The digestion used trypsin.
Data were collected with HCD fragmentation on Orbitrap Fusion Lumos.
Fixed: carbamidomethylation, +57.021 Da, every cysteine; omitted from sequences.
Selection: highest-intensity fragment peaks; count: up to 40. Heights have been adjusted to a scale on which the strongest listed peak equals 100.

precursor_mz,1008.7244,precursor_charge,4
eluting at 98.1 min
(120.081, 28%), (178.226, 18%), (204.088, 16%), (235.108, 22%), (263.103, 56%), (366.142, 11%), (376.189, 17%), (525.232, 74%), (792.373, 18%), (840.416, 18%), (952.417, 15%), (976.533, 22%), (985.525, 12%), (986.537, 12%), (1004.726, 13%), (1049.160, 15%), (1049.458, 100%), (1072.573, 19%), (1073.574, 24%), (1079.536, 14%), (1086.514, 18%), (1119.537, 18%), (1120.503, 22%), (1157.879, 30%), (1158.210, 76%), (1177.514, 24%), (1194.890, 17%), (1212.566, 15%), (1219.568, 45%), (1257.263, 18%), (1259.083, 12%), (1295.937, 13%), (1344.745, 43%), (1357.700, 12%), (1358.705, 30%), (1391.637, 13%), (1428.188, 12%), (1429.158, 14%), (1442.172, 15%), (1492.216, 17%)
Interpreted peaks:
792.373	y6
1049.458	y8
525.232	y8^2+
1177.514	y9
1086.514	y27^3+
1119.537	y28^3+
1157.879	y29^3+
1219.568	y31^3+
1257.263	y32^3+
263.103	b2
376.189	b3
1428.188	b25^2+
1492.216	b26^2+
235.108	a2
120.081	immonium F
1158.210	y29^3+ iso1
Hits:
1) FDLGQDVIDFTGHALALYRTDDYLDQPCCETINR | 60%
2) another sequence or form | 40%